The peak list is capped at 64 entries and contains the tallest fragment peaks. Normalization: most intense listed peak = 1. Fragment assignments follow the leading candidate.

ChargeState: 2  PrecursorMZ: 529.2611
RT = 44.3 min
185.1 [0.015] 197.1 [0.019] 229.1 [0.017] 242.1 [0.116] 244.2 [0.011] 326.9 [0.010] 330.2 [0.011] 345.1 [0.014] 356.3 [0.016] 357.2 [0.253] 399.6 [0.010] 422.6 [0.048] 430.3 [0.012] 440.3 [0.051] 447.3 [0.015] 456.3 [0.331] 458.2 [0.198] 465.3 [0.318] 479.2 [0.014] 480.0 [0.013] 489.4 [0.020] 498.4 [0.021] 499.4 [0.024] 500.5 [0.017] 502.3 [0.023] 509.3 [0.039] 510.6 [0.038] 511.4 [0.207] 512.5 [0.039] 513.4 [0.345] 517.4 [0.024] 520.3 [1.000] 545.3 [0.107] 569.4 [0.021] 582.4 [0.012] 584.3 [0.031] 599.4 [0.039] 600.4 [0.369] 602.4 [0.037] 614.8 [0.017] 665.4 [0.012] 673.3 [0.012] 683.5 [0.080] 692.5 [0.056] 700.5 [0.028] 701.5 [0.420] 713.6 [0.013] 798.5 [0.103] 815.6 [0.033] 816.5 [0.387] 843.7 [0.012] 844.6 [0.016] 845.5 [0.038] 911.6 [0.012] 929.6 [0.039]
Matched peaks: 456.3 is y4 | 513.4 is y5 | 600.4 is y6 | 701.5 is y7 | 816.5 is y8 | 929.6 is y9 | 465.3 is y9 2+ | 458.2 is b5 | 545.3 is b6 | 602.4 is b7 | 440.3 is b5-H2O | 584.3 is b7-H2O | 517.4 is a6 | 845.5 is a10 | 242.1 is y2 or b3 | 357.2 is y3 or b4 | 683.5 is b8-H2O or y7-H2O | 798.5 is b9-H2O or y8-H2O | 520.3 is precursor-H2O 2+
Putative peptide: GALDTSGVDGR(+10) (firm, 99%)
Formula: C35[13C]6H70N10[15N]4O18
Calculated mass: 1056.5075 Da
Matched intensity: 82%
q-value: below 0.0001
Protein: Small ribosomal subunit protein uS12 (rpsL, A6QEJ7)
Organism: Staphylococcus aureus
Precursor neutral mass: 1056.508 Da
Residues whose order the peaks leave open: G1-A2, V8-R11

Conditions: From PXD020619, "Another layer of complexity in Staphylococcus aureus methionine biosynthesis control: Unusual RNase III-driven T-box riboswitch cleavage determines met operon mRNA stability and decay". Species sampled: Staphylococcus aureus subsp. aureus str. Newman. For digestion, trypsin was used. For these spectra the fragmentation method was CID. Low-resolution MS/MS; allow 0.5 m/z on fragment masses.